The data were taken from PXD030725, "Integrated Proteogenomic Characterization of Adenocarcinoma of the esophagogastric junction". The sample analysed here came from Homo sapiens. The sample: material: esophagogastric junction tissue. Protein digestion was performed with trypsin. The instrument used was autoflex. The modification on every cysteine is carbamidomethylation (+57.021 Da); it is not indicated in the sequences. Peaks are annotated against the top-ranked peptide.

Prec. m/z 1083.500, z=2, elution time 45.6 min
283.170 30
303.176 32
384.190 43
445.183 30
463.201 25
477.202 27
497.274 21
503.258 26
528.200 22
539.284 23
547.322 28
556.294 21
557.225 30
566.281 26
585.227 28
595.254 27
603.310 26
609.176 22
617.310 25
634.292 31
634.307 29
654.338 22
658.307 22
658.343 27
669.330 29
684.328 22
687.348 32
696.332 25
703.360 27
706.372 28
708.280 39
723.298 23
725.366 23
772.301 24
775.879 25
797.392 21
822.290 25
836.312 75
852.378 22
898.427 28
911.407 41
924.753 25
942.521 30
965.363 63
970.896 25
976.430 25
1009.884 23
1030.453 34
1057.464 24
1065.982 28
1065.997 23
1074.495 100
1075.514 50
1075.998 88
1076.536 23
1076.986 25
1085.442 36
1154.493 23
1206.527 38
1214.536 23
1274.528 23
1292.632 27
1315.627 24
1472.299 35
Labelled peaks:
m/z 303.18: y2
m/z 463.20: y3
m/z 836.31: y6
m/z 965.36: y7
m/z 703.36: b7
m/z 1074.50: parent-H2O^2+
Best candidate: QLSSSVTGLTNIEEEN(deam)CQR [0.25]
Measured neutral mass: 2164.985 Da